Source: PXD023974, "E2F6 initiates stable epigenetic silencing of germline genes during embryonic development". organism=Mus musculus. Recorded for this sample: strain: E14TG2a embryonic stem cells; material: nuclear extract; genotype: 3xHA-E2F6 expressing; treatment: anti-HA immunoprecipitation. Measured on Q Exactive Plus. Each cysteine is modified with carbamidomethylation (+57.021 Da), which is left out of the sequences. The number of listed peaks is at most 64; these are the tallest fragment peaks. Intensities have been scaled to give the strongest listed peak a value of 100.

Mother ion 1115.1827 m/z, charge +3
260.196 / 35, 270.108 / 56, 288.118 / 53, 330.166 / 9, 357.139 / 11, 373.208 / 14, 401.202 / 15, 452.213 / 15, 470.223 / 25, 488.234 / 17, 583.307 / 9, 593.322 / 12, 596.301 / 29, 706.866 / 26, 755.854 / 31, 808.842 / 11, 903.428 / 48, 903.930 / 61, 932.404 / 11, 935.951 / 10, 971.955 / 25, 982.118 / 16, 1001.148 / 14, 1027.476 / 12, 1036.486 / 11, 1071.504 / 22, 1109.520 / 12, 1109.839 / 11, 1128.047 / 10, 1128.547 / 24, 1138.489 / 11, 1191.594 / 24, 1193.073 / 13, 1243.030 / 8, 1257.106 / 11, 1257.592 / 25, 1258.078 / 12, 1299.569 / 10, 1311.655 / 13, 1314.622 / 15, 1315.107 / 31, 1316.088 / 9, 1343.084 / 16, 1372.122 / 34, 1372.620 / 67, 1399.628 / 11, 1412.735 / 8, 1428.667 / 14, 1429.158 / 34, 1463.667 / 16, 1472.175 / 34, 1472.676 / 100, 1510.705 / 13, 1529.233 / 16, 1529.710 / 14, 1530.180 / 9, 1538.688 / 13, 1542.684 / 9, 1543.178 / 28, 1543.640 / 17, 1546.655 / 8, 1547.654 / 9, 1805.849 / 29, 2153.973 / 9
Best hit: no reliable match